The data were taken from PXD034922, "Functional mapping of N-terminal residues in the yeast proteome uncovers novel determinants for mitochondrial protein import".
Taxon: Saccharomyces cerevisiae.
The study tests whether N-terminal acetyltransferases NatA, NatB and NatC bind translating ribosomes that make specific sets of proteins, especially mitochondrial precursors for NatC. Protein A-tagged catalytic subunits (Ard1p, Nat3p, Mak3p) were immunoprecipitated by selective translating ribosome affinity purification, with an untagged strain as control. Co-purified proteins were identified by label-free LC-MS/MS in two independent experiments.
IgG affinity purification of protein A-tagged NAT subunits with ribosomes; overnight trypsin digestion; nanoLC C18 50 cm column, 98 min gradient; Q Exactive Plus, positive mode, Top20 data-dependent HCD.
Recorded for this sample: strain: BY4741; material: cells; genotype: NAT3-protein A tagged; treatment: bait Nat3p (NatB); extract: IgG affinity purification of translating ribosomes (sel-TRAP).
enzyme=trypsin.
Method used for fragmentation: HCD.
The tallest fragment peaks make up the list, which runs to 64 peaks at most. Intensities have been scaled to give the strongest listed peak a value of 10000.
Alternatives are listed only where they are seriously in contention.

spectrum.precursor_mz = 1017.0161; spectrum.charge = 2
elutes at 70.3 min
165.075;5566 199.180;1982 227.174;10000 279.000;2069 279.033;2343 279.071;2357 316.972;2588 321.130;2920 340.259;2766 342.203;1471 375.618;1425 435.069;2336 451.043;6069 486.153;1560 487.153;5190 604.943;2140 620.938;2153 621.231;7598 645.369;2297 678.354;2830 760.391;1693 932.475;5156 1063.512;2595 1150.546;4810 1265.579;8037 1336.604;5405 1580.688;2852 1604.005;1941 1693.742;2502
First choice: IIILDEADSMTADAQSALR, confident
PTMs: none; Molecular formula: C85H145N23O32S; Intensity explained: 50%; Cleavages seen: 10 of 18; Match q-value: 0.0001; From protein: Replication factor C subunit 2 (RFC2, P40348); Taxon: Saccharomyces cerevisiae; Neutral mass: 2032.018 Da
Peak labels:
199.180  a2
227.174  b2
340.259  b3
342.203  internal ILD
645.369  y6
760.391  y7
932.475  y9
1063.512  y10
1150.546  y11
1265.579  y12
1336.604  y13
1580.688  y15
1693.742  y16